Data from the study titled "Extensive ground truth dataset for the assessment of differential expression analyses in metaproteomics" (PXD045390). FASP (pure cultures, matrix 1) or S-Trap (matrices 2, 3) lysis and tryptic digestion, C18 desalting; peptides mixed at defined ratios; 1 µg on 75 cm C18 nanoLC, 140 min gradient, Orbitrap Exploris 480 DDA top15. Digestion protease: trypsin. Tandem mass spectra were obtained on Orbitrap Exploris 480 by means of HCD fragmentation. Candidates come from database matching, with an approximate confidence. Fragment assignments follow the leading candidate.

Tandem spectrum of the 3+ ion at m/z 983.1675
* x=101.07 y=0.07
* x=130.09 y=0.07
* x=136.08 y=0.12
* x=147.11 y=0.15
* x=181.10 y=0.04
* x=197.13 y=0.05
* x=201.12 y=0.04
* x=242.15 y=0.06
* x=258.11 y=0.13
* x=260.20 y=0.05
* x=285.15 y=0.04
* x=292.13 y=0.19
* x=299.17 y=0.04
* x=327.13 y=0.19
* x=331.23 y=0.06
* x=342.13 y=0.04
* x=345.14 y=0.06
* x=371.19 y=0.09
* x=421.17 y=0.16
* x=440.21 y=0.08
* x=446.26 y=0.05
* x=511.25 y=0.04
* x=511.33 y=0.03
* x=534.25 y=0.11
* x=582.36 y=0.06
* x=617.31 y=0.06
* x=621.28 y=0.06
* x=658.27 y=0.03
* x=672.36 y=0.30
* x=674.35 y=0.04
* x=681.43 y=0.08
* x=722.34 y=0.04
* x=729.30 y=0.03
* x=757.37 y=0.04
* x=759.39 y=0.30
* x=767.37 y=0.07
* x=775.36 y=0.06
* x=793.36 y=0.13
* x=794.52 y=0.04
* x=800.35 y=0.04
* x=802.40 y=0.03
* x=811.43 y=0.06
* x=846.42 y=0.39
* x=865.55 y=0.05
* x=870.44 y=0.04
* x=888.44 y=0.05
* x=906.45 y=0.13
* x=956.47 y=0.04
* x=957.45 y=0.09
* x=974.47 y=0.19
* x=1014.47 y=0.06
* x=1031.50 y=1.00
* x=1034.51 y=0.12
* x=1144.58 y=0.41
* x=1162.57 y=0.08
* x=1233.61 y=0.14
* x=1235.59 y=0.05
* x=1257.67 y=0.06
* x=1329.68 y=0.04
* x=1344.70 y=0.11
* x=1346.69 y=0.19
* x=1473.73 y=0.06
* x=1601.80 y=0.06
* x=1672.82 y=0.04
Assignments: y1 147.11, y2 260.20, y3 331.23, y4 446.26, y6 672.36, y7 759.39, y8 846.42, y9 974.47, y10 1031.50, y11 1144.58, y12 1257.67, y13 1344.70, y14 1473.73, y15 1601.80, b2 292.13, b3 421.17, b4 534.25, b5 621.28, b6 722.34, b7 793.36, b8 906.45, b9 1034.51, b10 1162.57, b11 1233.61, b12 1346.69, y1-NH3 130.09, y7-H2O^2+ 371.19, y9-H2O 956.47, y9-NH3 957.45, y10-NH3 1014.47, b7-H2O 775.36, b8-H2O 888.44, b12-NH3 1329.68, b15-H2O 1672.82, int(LS) 201.12, int(LQ) 242.15, int(QE) 258.11, int(LGQ) 299.17, int(QES-H2O) 327.13, int(PED) 342.13, int(QES) 345.14, Q immonium 101.07, Y immonium 136.08
Hits:
#1 YQELSTALQQAIQESLLGQSSPEDALK, 99%
Mods: none; Chemical formula: C127H207N33O47; Monoisotopic mass: 2946.4822 Da; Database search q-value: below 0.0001